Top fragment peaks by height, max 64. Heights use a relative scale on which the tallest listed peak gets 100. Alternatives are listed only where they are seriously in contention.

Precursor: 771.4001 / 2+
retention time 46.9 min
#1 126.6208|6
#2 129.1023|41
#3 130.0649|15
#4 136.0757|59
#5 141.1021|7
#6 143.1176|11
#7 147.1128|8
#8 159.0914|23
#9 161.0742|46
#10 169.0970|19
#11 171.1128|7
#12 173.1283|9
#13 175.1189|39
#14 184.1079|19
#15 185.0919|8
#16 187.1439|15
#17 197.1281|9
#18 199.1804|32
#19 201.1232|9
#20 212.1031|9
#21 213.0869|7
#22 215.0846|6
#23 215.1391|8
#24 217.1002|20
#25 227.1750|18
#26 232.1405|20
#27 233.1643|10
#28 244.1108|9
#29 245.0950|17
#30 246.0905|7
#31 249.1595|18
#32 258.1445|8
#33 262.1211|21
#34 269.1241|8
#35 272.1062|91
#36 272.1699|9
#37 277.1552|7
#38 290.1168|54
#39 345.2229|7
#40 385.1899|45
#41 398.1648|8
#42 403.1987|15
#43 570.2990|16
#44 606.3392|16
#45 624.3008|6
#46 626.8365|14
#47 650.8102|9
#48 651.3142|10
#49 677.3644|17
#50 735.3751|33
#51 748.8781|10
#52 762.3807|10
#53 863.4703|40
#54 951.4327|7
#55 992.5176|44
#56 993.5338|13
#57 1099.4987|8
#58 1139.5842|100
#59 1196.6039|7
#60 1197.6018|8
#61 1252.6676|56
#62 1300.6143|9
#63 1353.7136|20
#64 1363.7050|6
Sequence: [Carbamidomethyl]-MTIFEKENFIGR (60%); or M[Carbamidomethyl]TIFEKENFIGR (30%)
Same sequence; the site is what is uncertain.
Protein match: Beta-crystallin A3 (CRYBA1, P05813) | Protein positions: 126-137 | Organism: Homo sapiens | Measured neutral mass: 1540.786 Da
Peak identities (best match):
* 143.1176 = int(IG-CO)
* 161.0742 = a1
* 171.1128 = int(IG)
* 175.1189 = y1
* 187.1439 = int(TI-CO)
* 197.1281 = int(TI-H2O)
* 215.1391 = int(TI)
* 232.1405 = y2
* 258.1445 = int(EK)
* 262.1211 = a2
* 272.1062 = b2-H2O
* 290.1168 = b2
* 345.2229 = y3
* 385.1899 = b3-H2O
* 403.1987 = b3
* 570.2990 = y9²⁺
* 606.3392 = y5
* 626.8365 = y10²⁺
* 677.3644 = y11²⁺
* 735.3751 = y6
* 762.3807 = p-H2O²⁺
* 863.4703 = y7
* 992.5176 = y8
* 1139.5842 = y9
* 1252.6676 = y10
* 1353.7136 = y11

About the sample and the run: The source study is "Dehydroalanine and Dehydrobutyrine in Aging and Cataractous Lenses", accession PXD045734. The origin of the sample is Homo sapiens. Recorded for this sample: material: lens fiber cells; extract: urea-insoluble fraction; lens region: cortex. The sample was digested using trypsin. MS instrument: Q Exactive | fragmentation: HCD.